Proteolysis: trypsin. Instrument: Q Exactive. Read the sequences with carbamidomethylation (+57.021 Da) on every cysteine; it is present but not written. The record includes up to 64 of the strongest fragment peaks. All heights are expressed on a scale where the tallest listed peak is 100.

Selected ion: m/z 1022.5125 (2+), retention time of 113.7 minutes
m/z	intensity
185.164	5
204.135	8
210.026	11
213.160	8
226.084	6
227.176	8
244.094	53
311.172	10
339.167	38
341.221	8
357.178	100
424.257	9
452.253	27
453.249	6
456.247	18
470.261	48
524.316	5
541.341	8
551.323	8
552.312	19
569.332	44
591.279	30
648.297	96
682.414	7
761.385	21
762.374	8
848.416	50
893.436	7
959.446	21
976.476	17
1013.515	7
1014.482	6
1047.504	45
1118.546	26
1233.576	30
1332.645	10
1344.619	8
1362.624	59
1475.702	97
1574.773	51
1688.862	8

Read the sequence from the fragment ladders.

The precursor, m/z 1022.5125 with charge state 2+, has neutral mass 2043.010 Da.

y ions read from the C-terminal end; the starting point is water plus a proton (19.018):
y2 204.135: +185.117 = a gap (could be G + K, in either order)
y(n) 591.279: +387.144 = residues left unassigned
y(n) 648.297: +57.018 = G
y(n) 761.385: +113.088 = L/I
y(n) 848.416: +87.031 = S
y(n) 976.476: +128.060 = Q
y(n) 1047.504: +71.028 = A
y(n) 1118.546: +71.042 = A
y(n) 1233.576: +115.030 = D
y(n) 1362.624: +129.048 = E
y(n) 1475.702: +113.078 = L/I
y(n) 1574.773: +99.071 = V
MH+ - last y ion: 469.24 = residues left unassigned

b series, read from the N-terminus, beginning at a proton (1.007):
b2 244.094: +243.087 = a gap (could be D + Q, or E + N, or G + W, in either order)
b3 357.178: +113.084 = L/I
b4 470.261: +113.083 = L/I
b5 569.332: +99.071 = V
b6 682.414: +113.082 = L/I

From these steps alone: [243.087 Da]LLVLEDAAQSLG[387.144 Da][185.117 Da]. L stands for leucine or isoleucine, which have the same mass.

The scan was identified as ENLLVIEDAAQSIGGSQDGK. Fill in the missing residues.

EN weighs 243.086, for the gap of 243.087.
GSQD weighs 387.139, for the gap of 387.144.
GK weighs 185.116, for the gap of 185.117.
Peptide mass: 2043.012 Da (calculated).

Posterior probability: 0.99
What each peak is: 357.178 (b3), 1475.702 (y15), 648.297 (y7), 1362.624 (y14), 244.094 (b2), 1574.773 (y16), 848.416 (y9), 470.261 (b4), 1047.504 (y11), 569.332 (b5), 339.167 (b3-H2O), 591.279 (y6), 1233.576 (y13), 452.253 (b4-H2O), 1118.546 (y12), 761.385 (y8), 959.446 (y10-NH3), 552.312 (b5-NH3), 976.476 (y10), 213.160 (int(LV)), 204.135 (y2), 341.221 (int(NLL)), 227.176 (int(LL)), 551.323 (b5-H2O), 1344.619 (y14-H2O), 682.414 (b6), 1013.515 (precursor-H2O 2+), 226.084 (b2-H2O), 185.164 (int(LV-CO))